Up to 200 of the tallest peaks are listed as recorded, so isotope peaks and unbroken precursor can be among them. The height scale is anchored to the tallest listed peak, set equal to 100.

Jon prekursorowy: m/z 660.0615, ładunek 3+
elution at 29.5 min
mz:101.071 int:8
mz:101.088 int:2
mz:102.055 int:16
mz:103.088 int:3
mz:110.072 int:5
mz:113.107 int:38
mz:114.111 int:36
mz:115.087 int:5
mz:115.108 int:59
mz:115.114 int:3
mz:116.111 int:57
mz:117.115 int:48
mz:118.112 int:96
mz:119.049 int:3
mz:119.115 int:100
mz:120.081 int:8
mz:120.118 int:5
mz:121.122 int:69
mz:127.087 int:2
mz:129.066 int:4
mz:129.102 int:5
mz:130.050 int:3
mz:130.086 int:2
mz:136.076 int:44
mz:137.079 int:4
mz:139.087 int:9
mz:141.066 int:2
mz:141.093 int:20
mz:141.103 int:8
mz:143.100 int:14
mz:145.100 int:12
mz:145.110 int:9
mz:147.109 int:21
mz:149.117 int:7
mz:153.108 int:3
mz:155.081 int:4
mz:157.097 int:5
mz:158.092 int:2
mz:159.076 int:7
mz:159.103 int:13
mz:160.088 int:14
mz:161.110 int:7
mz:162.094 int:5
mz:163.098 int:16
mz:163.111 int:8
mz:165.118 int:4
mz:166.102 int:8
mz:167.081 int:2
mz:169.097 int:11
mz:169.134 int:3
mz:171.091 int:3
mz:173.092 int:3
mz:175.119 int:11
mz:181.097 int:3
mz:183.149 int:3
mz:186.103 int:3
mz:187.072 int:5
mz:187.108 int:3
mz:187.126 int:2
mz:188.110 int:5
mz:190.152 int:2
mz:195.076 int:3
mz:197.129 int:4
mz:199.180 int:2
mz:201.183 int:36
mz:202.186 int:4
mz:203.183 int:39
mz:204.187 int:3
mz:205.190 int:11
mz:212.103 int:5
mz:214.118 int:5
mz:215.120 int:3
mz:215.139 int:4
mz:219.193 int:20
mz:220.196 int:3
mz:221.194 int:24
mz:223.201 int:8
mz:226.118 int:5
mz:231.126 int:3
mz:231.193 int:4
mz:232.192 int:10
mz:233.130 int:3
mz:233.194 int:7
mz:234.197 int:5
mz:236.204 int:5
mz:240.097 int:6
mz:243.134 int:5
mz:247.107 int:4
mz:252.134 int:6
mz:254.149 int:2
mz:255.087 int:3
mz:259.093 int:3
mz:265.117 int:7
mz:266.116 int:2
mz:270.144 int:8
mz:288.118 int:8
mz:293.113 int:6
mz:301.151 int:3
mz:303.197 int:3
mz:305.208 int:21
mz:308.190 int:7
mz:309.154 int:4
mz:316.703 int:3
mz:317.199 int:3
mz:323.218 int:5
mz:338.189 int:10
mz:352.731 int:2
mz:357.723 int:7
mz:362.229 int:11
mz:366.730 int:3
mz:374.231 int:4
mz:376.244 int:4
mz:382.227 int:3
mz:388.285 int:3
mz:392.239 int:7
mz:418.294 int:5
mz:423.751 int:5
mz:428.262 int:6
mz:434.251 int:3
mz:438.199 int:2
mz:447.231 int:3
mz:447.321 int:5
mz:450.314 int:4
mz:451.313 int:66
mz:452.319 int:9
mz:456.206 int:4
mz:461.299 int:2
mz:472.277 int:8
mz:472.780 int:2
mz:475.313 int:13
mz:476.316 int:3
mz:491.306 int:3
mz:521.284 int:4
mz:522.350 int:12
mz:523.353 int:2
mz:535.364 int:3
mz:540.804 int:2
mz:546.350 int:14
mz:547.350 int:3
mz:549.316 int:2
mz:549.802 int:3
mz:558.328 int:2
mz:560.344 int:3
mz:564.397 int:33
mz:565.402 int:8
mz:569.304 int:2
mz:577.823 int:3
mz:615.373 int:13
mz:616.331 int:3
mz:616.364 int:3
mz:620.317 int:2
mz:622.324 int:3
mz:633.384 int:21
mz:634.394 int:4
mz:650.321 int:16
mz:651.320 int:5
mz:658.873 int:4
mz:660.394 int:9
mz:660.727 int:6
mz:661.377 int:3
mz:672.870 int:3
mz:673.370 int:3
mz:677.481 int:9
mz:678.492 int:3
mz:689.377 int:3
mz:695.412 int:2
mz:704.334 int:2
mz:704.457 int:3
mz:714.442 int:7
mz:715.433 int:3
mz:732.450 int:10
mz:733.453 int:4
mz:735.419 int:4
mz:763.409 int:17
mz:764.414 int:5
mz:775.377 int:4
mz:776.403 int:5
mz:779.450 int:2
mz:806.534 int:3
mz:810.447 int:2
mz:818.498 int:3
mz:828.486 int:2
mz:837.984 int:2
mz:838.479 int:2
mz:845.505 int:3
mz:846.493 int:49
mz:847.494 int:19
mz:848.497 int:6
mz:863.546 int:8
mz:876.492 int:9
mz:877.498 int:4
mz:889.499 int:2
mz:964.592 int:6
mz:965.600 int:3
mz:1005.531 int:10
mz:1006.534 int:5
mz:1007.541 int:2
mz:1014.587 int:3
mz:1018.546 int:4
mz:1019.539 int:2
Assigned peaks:
451.313	y1+
564.397	y2+
677.481	y3+
863.546	y5+
964.592	y6+
362.229	b1+
475.313	b2+
546.350	b3+
633.384	b4+
732.450	b5+
846.493	b6+
1014.587	b8+
558.328	y8-NH3++
615.373	b4-H2O+
714.442	b5-H2O+
828.486	b6-H2O+
447.321	a2+
704.457	a5+
818.498	a6+
252.134	internal PAT-H2O
270.144	internal PAT
288.118	internal TGE
456.206	internal PATGE
102.055	Imm-E
305.208	intact tag
113.107	reporter ion
114.111	reporter ion
115.108	reporter ion
115.114	reporter ion
116.111	reporter ion
117.115	reporter ion
118.112	reporter ion
119.115	reporter ion
120.118	reporter ion
121.122	reporter ion
452.319	y1+ 13C
476.316	b2+ 13C
547.350	b3+ 13C
565.402	y2+ 13C
733.453	b5+ 13C
847.494	b6+ 13C
848.497	b6+ 13C2
965.600	y6+ 13C
Interpretation: [+304.2054]-GIASVNPATGEILK[+304.2054]
Assignment confidence: 0.99
Mods: an iTRAQ 8-plex tag on the N-terminus and an iTRAQ 8-plex tag on K14
Molecular formula: C74[13C]14H152N22[15N]2O26
Calculated mass: 1977.1720 Da
Precursor error: -4.7 ppm
Share of listed intensity explained: 49%
Backbone bonds with an ion: 11 of 13
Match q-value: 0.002
Protein's organism: Microcystis aeruginosa

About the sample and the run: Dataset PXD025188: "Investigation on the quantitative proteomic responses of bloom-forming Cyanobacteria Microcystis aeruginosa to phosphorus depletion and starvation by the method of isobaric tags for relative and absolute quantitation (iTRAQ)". Source species: Microcystis aeruginosa. The study asks how phosphorus limitation changes the proteome of the bloom-forming cyanobacterium Microcystis aeruginosa FACHB-905 and its microcystin production. Cultures were grown for 7 days at 5.4, 0.054 or 0 mg/L phosphorus, and biological replicates were combined in one 8-plex iTRAQ experiment. The runs are the 15 SCX fractions of that single labelled mixture. Experimental condition: strain: FACHB-905; material: cells; medium: BG-11 with varied phosphorus; time: 7 days; mixed conditions: phosphorus 5.4 mg/L (2 replicates), 0.054 mg/L (3 replicates), 0 mg/L (3 replicates); fraction: SCX fraction 9. The protease used was trypsin. The fragmentation method was HCD, and the measurements were made on Q Exactive HF.